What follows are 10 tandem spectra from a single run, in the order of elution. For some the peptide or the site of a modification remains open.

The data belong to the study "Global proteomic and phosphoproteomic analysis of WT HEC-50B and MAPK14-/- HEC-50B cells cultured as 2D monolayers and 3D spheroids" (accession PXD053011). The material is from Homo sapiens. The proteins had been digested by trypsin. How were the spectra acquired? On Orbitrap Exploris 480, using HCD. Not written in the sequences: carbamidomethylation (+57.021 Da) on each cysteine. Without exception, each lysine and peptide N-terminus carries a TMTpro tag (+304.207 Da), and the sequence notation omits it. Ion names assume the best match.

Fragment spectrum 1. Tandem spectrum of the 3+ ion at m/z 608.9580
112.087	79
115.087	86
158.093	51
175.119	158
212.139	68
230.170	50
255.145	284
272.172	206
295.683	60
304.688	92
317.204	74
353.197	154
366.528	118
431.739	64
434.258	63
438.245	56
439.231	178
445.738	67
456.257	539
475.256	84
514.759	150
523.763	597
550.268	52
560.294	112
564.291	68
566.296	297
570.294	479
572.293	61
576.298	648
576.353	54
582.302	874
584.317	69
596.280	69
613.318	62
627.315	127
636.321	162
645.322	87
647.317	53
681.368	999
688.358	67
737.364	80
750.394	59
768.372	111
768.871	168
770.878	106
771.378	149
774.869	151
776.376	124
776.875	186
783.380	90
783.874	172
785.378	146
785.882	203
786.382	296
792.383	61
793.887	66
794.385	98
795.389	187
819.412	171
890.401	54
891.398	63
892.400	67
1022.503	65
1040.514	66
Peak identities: 681.37 y6 | 576.30 prec-H3PO4³⁺ | 523.76 b7-H3PO4²⁺ | 456.26 y4 | 255.15 y2-NH3 | 272.17 y2 | 439.23 y4-NH3 | 636.32 b9-H3PO4²⁺ | 175.12 y1 | 353.20 b3²⁺ | 112.09 R-NH3 immonium | 584.32 y5 | 445.74 b5²⁺ | 688.36 b3-NH3 | 1022.50 y10-H3PO4 | 434.26 b1 | 572.29 b8-H3PO4²⁺ | 295.68 b2²⁺ | 750.39 y7-H3PO4 | 438.25 y4-H2O | 647.32 y12-H3PO4²⁺ | 158.09 y1-NH3
Assignment: ERDGQSS(+79.97)PQPSPR
Estimated probability: 0.95

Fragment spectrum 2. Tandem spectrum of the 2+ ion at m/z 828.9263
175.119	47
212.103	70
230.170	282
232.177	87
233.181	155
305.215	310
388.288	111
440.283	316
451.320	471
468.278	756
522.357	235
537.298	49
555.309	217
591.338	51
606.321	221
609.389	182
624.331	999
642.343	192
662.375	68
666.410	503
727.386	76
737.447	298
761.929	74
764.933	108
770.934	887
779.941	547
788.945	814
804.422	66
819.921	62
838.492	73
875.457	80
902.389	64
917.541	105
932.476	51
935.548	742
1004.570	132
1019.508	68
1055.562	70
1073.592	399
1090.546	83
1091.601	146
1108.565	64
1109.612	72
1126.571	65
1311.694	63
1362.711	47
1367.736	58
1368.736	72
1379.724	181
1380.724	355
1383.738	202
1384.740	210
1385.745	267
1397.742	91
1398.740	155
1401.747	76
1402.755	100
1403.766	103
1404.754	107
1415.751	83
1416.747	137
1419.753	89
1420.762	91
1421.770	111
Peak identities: 624.33 b3-H3PO4 | 468.28 b1 | 935.55 y7 | 779.94 prec-H3PO4²⁺ | 666.41 y4 | 451.32 y1 | 440.28 a1 | 305.22 cleaved tag | 737.45 y5 | 522.36 y2 | 555.31 b2 | 609.39 y3 | 1091.60 y9-H3PO4 | 1004.57 y8-H3PO4 | 917.54 y7-H2O | 838.49 y6 | 1108.57 b9-H3PO4 | 902.39 b5-H2O | 819.92 prec-H2O²⁺ | 537.30 b2-H2O
Assignment: YSS(+79.97)PTAGSAK
Estimated probability: 0.99

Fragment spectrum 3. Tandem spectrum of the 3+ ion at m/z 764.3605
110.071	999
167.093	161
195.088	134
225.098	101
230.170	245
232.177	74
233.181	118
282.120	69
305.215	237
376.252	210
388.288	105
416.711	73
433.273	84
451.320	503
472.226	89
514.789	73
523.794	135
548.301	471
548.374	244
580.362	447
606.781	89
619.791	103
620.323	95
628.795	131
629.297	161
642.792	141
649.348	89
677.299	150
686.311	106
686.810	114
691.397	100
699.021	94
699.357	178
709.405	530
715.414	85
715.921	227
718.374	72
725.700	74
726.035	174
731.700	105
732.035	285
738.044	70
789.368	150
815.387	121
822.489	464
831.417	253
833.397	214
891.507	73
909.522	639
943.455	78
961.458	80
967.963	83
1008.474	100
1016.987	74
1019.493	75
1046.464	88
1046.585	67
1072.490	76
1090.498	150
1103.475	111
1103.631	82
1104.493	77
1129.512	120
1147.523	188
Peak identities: 110.07 H immonium | 909.52 y5 | 709.41 y3 | 451.32 y1 | 548.30 b3 | 822.49 y4 | 580.36 y2 | 305.22 cleaved tag | 833.40 b6-H3PO4 | 376.25 b1 | 1147.52 b9-H3PO4 | 167.09 int(GH-CO) | 1090.50 b8-H3PO4 | 642.79 b10-H3PO4²⁺ | 523.79 y6²⁺ | 195.09 int(GH) | 686.81 b11-H3PO4²⁺+i | 686.31 b11-H3PO4²⁺ | 731.70 prec-H3PO4³⁺ | 225.10 int(HS) | 691.40 y3-H2O | 649.35 b4 | 433.27 b2 | 961.46 b7-H3PO4 | 514.79 y6-H2O²⁺ | 891.51 y5-H2O | 718.37 b5-H3PO4 | 282.12 int(GHS) | 1046.59 y6
Assignment: AGDTS(+79.97)DQEGHSLEEK
Estimated probability: 0.98

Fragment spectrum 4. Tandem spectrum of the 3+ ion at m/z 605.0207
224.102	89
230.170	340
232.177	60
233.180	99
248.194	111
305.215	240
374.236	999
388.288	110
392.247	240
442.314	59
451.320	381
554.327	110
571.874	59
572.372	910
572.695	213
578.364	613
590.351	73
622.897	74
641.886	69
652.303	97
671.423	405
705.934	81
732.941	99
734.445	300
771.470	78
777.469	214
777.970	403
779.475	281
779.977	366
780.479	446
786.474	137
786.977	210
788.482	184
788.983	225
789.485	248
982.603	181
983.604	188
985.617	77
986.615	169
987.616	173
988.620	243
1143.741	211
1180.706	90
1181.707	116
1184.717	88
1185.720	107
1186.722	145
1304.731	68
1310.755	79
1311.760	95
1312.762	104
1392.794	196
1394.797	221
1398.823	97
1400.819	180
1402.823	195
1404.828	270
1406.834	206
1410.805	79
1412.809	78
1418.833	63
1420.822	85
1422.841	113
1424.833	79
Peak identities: 572.37 y4²⁺ | 671.42 y6²⁺ | 451.32 y1 | 305.22 cleaved tag | 1143.74 y4 | 652.30 b3-H2O | 622.90 y5²⁺ | 442.31 y2²⁺
Assignment: S(+79.97)PTPYKK
Estimated probability: 0.98

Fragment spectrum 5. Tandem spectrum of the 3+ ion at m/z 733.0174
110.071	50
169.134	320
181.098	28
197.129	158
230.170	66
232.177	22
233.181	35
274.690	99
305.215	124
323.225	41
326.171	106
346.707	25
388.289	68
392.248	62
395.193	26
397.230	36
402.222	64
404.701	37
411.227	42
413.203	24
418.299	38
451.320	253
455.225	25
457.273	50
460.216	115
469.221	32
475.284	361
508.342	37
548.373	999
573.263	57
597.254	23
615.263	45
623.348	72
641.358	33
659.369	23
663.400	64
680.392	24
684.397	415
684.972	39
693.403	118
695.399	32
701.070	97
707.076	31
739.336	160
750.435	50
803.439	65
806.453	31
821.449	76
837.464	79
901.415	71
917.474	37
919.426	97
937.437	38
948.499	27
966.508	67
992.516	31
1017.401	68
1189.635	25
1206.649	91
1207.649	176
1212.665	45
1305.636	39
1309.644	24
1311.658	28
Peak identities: 548.37 y2 | 475.28 b2-H3PO4 | 169.13 int(PV-CO) | 451.32 y1 | 739.34 b4-H3PO4 | 197.13 int(PV) | 305.22 cleaved tag | 326.17 int(PVE) | 274.69 y2²⁺ | 837.46 y5 | 1017.40 b6-H2O | 966.51 y6 | 663.40 y3 | 392.25 b1 | 573.26 b2 | 750.44 y4 | 615.26 int(PVESSD) | 937.44 b6-H3PO4 | 948.50 y6-H2O | 413.20 int(PVES)
Assignment: ST(+79.97)PS(+79.97)PTPVESSDPK
Estimated probability: 0.60
Close rivals: ST(+79.97)PSPT(+79.97)PVESSDPK [0.35]
Too few site-determining ions to place the modification firmly.

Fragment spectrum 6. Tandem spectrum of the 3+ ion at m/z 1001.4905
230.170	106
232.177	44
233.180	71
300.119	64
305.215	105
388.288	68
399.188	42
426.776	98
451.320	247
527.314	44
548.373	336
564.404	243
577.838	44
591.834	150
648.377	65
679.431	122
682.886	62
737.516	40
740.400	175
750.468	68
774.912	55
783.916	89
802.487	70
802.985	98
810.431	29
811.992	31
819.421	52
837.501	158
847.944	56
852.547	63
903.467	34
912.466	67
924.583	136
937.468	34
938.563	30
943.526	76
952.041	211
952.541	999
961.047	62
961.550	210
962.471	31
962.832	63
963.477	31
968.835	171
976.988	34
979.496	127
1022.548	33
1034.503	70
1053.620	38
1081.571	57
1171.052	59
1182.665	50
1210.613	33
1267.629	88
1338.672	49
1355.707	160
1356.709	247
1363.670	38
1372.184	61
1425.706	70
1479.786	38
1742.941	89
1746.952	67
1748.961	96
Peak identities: 451.32 y1 | 564.40 y2 | 740.40 b8-H3PO4²⁺ | 968.84 prec-H3PO4³⁺ | 837.50 y5 | 591.83 b5²⁺ | 679.43 y3 | 305.22 cleaved tag | 426.78 b2²⁺ | 783.92 b9-H3PO4²⁺ | 1267.63 y9 | 1425.71 y11 | 1034.50 b14-H3PO4²⁺ | 750.47 y4 | 912.47 b12-H3PO4²⁺ | 648.38 b6²⁺ | 852.55 b2 | 682.89 b7-H3PO4²⁺ | 1171.05 b17-H3PO4²⁺ | 1081.57 y7 | 847.94 b11-H3PO4²⁺ | 1182.67 b5 | 1338.67 y10 | 527.31 b4²⁺ | 737.52 b1 | 1479.79 b8-H3PO4 | 1053.62 b4 | 976.99 b13-H3PO4²⁺ | 1210.61 y8
Assignment: KDSNELS(+79.97)DSAGEEDSADLK
Estimated probability: 0.99

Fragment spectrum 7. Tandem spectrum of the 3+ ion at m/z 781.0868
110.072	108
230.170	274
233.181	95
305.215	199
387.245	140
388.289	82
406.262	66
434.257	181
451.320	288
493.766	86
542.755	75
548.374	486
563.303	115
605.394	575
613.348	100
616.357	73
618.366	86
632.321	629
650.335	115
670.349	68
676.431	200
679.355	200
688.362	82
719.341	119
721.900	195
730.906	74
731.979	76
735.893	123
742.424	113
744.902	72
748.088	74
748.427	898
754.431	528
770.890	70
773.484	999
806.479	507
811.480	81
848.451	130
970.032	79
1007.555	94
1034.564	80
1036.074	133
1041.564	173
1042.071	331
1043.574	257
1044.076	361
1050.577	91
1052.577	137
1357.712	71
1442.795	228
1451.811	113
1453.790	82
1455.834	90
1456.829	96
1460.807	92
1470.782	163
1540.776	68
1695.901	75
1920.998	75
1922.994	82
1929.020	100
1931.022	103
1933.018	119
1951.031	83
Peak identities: 773.48 y5 | 748.43 prec-H3PO4³⁺ | 632.32 b3-H3PO4 | 605.39 y3 | 806.48 y13²⁺ | 548.37 y2 | 451.32 y1 | 676.43 y4 | 679.36 b10-H3PO4²⁺ | 305.22 cleaved tag | 434.26 b1 | 1470.78 b11-H3PO4 | 387.25 y5²⁺ | 848.45 b14-H3PO4²⁺ | 735.89 b11-H3PO4²⁺ | 719.34 b10-H2O²⁺ | 563.30 b2 | 493.77 b6-H3PO4²⁺ | 542.76 b6²⁺ | 1695.90 b14-H3PO4 | 1357.71 b10-H3PO4 | 406.26 a1
Assignment: EES(+79.97)PTRINGSIPAGPK
Estimated probability: 0.95

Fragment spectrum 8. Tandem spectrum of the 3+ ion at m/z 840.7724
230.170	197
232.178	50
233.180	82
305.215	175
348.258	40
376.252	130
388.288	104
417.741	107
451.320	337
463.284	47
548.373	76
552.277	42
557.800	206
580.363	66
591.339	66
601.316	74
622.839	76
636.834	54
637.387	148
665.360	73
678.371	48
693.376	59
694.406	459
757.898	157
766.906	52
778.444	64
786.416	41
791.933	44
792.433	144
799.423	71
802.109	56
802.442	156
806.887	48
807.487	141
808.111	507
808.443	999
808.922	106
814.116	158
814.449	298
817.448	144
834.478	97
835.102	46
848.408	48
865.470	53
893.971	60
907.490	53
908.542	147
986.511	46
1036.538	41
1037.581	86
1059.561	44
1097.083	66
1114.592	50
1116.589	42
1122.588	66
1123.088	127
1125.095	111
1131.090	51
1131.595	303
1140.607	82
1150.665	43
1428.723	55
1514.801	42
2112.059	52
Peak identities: 808.44 prec-H3PO4³⁺+i | 808.11 prec-H3PO4³⁺ | 694.41 y4 | 451.32 y1 | 557.80 b8-H3PO4²⁺ | 305.22 cleaved tag | 757.90 b12-H3PO4²⁺ | 637.39 y3 | 908.54 y6 | 817.45 b5-NH3 | 807.49 y5 | 376.25 b1 | 417.74 b5²⁺ | 834.48 b5 | 1037.58 y7 | 601.32 b9-H3PO4²⁺ | 591.34 b3 | 580.36 y2 | 693.38 b11-H3PO4²⁺ | 636.83 b10-H3PO4²⁺ | 1114.59 b8-H3PO4 | 678.37 b4 | 806.89 b12²⁺ | 848.41 b13-H2O²⁺ | 463.28 b2 | 835.10 prec-NH3³⁺ | 986.51 b17-H3PO4²⁺ | 1150.67 y8 | 1514.80 b12-H3PO4 | 348.26 a1
Assignment: ASQSRPNS(+79.97)SALETLGGEK
Estimated probability: 0.95

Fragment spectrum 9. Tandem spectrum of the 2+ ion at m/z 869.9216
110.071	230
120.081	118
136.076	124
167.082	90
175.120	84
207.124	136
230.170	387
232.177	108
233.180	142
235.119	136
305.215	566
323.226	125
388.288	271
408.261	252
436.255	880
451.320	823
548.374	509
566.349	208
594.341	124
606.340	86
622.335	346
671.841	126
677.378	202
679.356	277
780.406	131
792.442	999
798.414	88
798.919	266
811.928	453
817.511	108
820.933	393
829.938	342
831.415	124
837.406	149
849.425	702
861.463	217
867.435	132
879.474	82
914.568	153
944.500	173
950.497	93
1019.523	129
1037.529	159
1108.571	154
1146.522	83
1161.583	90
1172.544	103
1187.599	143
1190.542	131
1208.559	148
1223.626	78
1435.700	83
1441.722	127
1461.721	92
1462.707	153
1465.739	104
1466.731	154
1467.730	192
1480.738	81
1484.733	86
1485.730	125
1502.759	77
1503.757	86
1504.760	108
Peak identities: 792.44 y4 | 436.26 b1 | 451.32 y1 | 849.43 b5-H3PO4 | 305.22 cleaved tag | 820.93 prec-H3PO4²⁺ | 622.34 b2 | 679.36 b3 | 408.26 a1 | 861.46 y5-H3PO4 | 566.35 y2 | 677.38 y3-H2O | 780.41 b4 | 1190.54 b8-H3PO4 | 594.34 a2
Assignment: MWGTS(+79.97)PEDK
Estimated probability: 0.95

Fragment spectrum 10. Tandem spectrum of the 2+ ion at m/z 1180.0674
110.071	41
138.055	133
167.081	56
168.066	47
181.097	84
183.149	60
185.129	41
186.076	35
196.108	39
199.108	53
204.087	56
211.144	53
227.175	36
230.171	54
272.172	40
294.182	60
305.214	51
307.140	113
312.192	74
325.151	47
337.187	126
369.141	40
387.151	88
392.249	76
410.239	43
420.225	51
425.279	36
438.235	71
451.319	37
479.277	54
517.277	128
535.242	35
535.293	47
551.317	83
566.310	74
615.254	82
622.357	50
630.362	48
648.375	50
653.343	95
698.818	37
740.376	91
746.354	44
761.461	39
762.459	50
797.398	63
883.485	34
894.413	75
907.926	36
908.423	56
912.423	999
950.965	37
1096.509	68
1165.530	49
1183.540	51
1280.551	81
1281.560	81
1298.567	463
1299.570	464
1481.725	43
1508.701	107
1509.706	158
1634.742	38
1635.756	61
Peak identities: 912.42 b7 | 1299.57 b11+i | 1298.57 b11 | 1509.71 b13+i | 1508.70 b13 | 653.34 b4 | 740.38 b5 | 387.15 int(DPSS) | 181.10 int(PT-H2O) | 1281.56 b11-H2O+i | 1280.55 b11-H2O | 392.25 b1 | 894.41 b7-H2O | 566.31 b3 | 312.19 int(PTL) | 1096.51 b9 | 797.40 b6 | 1635.76 b15-H3PO4+i | 294.18 int(PTL-H2O) | 183.15 int(PL-CO) | 479.28 b2 | 199.11 int(PT) | 211.14 int(PL) | 305.21 cleaved tag | 1183.54 b10 | 1165.53 b10-H2O | 185.13 y2-H2O | 1634.74 b15-H3PO4 | 425.28 int(PTLL) | 227.18 int(LL)
Assignment: SSSSSGDPSSDPLGS(+79.97)PTLLAL
Estimated probability: 0.95
Close rivals: SSSSSGDPSSDPLGSPT(+79.97)LLAL [0.05]
Too few site-determining ions to place the modification firmly.